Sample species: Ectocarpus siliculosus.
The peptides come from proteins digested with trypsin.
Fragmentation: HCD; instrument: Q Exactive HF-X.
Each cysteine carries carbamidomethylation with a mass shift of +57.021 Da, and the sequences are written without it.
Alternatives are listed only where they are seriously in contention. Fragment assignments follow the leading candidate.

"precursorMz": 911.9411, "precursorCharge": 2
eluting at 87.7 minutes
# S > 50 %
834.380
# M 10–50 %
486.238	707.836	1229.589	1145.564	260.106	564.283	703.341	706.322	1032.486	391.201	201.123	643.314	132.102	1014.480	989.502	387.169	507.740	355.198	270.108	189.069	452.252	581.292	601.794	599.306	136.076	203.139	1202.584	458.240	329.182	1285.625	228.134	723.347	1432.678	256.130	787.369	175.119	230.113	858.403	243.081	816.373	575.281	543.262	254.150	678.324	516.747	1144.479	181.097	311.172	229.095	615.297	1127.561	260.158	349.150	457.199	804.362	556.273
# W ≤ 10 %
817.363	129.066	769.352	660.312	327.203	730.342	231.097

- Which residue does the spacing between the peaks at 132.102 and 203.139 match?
  The match is alanine (A): gap 71.037, residue mass 71.037.

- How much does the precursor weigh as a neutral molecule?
  1821.868 Da [(m/z − 1.00728) × 2].

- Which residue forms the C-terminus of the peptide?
  L/I, that is, leucine or isoleucine.

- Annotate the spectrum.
  internal-GA 129.066
y1 132.102
Imm-Y 136.076
internal-MG 189.069
y2 203.139
internal-AVG 228.134
internal-TE 231.097
internal-PSA 256.130
internal-MGA 260.106
y3 260.158
internal-GYQ 349.150
internal-PSAV 355.198
b4 387.169
y4 391.201
a5 458.240
b5 486.238
b6 543.262
internal-PSAVGY 575.281
internal-PTLGTE 599.306
y7-H2O 660.312
a7 678.324
b7 706.322
b8-H2O 816.373
b8-NH3 817.363
b8 834.380
y10 989.502
b10-H2O 1014.480
b10 1032.486
b11-H2O 1127.561
b11 1145.564
b12 1202.584
b13-H2O 1285.625
b14 1432.678

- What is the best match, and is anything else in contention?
  MPSAVGYQPTLGTEMGAL
ID confidence: 0.98

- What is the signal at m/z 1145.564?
  The identity of the m/z 1145.564 peak is b11: the first 11 residues (MPSAVGYQPTL), charge 1+.

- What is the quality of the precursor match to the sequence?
  Error +1.9 ppm vs. calculated m/z 911.9393.

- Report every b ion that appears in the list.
  b4, b5, b6, b7, b8, b10, b11, b12 and b14.